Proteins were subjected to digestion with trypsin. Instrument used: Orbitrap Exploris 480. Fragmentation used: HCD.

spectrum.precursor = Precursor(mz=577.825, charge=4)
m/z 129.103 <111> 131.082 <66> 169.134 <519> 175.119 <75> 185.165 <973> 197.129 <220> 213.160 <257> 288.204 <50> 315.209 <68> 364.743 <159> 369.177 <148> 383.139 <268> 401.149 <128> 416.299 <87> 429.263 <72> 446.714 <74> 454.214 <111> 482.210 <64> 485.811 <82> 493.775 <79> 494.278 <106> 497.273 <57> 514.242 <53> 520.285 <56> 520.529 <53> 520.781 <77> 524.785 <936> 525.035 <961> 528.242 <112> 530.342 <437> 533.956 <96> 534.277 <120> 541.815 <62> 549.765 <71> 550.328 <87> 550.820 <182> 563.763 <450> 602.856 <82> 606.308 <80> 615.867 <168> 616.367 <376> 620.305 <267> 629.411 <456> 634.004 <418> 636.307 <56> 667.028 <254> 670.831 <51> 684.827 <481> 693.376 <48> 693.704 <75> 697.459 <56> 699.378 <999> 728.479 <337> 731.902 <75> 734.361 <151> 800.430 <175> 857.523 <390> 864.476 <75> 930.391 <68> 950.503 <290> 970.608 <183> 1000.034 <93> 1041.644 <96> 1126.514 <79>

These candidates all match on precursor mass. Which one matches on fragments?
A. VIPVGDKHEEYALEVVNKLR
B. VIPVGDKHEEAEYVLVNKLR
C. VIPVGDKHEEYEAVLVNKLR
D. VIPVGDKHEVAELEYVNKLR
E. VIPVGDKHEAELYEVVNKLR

Best fit: A
The matched b and y ions number 24 for A, 18 for B, 19 for C, 16 for D and 20 for E.

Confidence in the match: very high, 99%
Interpreted peaks: PV-28 internal (169.13); y1 (175.12); a2 (185.17); PV internal (197.13); b2 (213.16); y2 (288.20); y5^2 (315.21); y6^2 (364.74); PVGD internal (369.18); y3 (416.30); y7^2 (429.26); y8^2 (485.81); PVGDK internal (497.27); y18^4 (524.79); y18^4 13C (525.04); y4 (530.34); y13^3 (533.96); y10^2 (602.86); y5 (629.41); y16^3 (634.00); y17^3 (667.03); y18^3 (699.38); y6 (728.48); y12^2 (731.90); y13^2 (800.43); y7 (857.52); y14^2 (864.48); y16^2 (950.50); y8 (970.61); y17^2 (1000.03); y9 (1041.64)